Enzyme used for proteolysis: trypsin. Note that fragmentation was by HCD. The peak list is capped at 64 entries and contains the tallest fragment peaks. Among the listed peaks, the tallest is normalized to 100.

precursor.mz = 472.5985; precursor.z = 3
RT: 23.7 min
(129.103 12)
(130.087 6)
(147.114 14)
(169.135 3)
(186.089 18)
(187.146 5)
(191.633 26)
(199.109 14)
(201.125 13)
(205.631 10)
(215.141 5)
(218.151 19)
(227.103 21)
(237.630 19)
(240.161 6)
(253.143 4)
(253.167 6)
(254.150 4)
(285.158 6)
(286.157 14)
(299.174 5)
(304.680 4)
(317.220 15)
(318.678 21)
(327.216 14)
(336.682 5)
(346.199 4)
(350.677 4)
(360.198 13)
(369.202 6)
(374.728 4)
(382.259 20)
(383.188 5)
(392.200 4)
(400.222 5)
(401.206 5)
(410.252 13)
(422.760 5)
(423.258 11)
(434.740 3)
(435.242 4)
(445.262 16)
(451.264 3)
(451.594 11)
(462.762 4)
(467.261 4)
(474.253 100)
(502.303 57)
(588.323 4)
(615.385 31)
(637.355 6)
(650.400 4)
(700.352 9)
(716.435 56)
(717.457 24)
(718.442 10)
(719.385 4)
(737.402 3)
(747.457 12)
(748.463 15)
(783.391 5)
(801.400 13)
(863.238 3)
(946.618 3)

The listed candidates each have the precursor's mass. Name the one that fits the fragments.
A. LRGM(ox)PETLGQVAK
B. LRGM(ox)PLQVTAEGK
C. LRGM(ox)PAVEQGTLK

Answer: A, LRGM(ox)PETLGQVAK. Match counts for b and y ions: 14 for A, 5 for B and 5 for C.

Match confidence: high
Peak identities: 474.253: b4, 502.303: y5, 716.435: y7, 615.385: y6, 227.103: internal PE, 218.151: y2, 237.630: b4(2+), 186.089: internal GQ, 317.220: y3, 286.157: b5(2+), 147.114: y1, 327.216: b3, 199.109: internal PE-28, 801.400: b7, 201.125: y2-17, 410.252: b4-64, 129.103: y1-18, 700.352: b6, 285.158: internal GQV, 130.087: y1-17, 253.167: b2-17, 401.206: b7(2+), 783.391: b7-18, 215.141: internal TL, 187.146: internal TL-28, 400.222: internal TLGQ, 299.174: internal LGQ, 462.762: y9-18(2+), 392.200: b7-18(2+), 350.677: b6(2+), 451.264: parent-64(3+), 737.402: b7-64